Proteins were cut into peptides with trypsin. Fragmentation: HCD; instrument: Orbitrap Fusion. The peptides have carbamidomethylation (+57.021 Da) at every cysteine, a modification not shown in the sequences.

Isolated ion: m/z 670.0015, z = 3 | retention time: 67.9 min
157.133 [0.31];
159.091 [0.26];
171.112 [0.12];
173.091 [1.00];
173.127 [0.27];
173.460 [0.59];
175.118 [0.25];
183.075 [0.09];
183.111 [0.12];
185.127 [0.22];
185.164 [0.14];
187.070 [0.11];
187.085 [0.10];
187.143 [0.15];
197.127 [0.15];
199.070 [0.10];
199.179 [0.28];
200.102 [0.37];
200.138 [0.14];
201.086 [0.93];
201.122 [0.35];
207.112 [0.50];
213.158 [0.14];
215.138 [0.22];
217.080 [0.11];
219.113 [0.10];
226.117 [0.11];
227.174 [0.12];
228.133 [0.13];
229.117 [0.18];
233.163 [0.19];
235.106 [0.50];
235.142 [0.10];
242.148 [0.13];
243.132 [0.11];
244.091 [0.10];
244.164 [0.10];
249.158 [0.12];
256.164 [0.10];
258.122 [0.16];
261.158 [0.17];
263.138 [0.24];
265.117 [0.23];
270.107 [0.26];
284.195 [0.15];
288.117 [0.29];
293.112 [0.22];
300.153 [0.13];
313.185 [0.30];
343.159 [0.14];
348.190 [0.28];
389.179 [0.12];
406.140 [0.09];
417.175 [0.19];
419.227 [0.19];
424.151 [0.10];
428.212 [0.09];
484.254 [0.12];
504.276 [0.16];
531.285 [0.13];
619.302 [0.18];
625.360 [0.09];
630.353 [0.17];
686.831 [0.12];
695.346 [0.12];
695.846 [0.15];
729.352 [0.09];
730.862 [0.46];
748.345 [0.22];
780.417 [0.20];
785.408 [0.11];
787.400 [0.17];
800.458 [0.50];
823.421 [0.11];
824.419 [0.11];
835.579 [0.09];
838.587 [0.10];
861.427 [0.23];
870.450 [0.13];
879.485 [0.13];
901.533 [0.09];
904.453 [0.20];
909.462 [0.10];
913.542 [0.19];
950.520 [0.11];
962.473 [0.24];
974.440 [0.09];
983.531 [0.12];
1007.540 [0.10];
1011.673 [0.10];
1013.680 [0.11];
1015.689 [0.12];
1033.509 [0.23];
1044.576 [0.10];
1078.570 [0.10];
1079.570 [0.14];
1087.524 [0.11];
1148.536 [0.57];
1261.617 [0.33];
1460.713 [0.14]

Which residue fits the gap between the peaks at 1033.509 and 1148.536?
Between the peaks lies a gap of 115.027, matching aspartate (D), for which the residue mass is 115.027.

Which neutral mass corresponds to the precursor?
Mass (neutral) 2006.983 Da, computed as (m/z − 1.00728) × 3.

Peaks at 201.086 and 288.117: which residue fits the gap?
The gap amounts to 87.031; the matching residue is serine (S) at residue mass 87.032.

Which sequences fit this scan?
AESFIAQIDATLEDNKDK, firm

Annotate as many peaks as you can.
a2+ = 173.091 | b2-H2O+ = 183.075 | b2+ = 201.086 | b3-H2O+ = 270.107 | b3+ = 288.117 | internal IDA = 300.153 | internal IAQ = 313.185 | internal SFI = 348.190 | b4-H2O+ = 417.175 | internal SFIA = 419.227 | internal AQID = 428.212 | y4+ = 504.276 | b6+ = 619.302 | y12-NH3++ = 686.831 | y12++ = 695.346 | y12++ iso1 = 695.846 | b7-H2O+ = 729.352 | y13++ = 730.862 | y6+ = 748.345 | y14++ = 787.400 | y7+ = 861.427 | y16++ = 904.453 | y8+ = 962.473 | y9+ = 1033.509 | y10+ = 1148.536 | y11+ = 1261.617 | y13+ = 1460.713

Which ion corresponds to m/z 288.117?
What appears at m/z 288.117 is b3+, namely the first 3 residues (AES), charge 1+.